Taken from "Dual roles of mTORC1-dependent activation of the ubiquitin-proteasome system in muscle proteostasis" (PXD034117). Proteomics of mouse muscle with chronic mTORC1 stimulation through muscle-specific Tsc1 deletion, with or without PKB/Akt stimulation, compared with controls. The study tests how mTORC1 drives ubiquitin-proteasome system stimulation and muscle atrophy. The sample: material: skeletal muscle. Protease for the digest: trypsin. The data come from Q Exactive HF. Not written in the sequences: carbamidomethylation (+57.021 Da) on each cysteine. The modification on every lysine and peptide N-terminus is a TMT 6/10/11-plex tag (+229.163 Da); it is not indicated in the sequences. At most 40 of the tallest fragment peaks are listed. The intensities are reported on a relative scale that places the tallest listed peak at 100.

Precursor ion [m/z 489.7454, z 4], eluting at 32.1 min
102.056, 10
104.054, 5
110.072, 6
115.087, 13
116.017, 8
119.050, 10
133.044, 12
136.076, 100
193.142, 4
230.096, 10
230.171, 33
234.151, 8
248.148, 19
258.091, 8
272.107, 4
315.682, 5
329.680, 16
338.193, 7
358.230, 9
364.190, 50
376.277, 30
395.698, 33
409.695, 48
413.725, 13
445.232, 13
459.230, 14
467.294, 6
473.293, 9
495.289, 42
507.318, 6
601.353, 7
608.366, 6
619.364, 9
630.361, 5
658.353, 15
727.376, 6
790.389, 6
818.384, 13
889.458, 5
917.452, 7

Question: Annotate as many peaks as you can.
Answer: 376.277: y1, 619.364: y3, 358.230: b2, 495.289: b3, 248.148: b3++, 658.353: b4, 329.680: b4++, 818.384: b5, 409.695: b5++, 917.452: b6, 459.230: b6++, 473.293: y2-NH3, 601.353: y3-H2O, 467.294: a3, 630.361: a4, 790.389: a5, 889.458: a6, 230.096: int. PC-CO, 258.091: int. PC, 102.056: Imm-E, 110.072: Imm-H, 133.044: Imm-C(cam), 136.076: Imm-Y, 230.171: tag ion

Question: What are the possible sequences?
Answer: GAHYCVPCYENK - firm, 99%

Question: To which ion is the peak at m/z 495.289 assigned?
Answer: Identity of m/z 495.289: b3 - the first 3 residues (GAH), charge 1+.